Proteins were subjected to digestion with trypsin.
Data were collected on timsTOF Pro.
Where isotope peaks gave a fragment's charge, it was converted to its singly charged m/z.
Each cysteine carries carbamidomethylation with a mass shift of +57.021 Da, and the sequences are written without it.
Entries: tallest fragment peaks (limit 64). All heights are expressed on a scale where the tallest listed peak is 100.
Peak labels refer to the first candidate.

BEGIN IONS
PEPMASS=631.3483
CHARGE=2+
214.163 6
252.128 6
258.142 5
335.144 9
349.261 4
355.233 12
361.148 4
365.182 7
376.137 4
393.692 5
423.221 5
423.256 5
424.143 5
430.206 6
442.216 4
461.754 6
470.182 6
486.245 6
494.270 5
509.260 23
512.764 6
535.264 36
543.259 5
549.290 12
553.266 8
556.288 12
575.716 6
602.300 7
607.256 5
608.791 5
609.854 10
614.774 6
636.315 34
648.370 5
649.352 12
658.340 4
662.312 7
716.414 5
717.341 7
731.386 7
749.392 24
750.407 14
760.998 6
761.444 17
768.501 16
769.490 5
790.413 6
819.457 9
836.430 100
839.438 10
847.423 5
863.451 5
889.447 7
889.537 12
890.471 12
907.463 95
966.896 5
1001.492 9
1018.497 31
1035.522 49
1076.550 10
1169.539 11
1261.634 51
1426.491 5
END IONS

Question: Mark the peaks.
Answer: 335.144 = y2 +CR; 535.264 = y4 +SL; 636.315 = y5 +T; 749.392 = y6 +L; 836.430 = y7 +S; 907.463 = y8 +A; 1035.522 = y9 +Q; 355.233 = b3 +ILQ; 731.386 = y6-H2O; 889.447 = y8-H2O; 1018.497 = y9-NH3; 509.260 = y9-H2O 2+

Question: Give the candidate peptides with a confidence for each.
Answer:
#1 ILQASLTSLCR	high

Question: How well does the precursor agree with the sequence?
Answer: The calculated m/z is 631.3503, so the error is -3.1 ppm.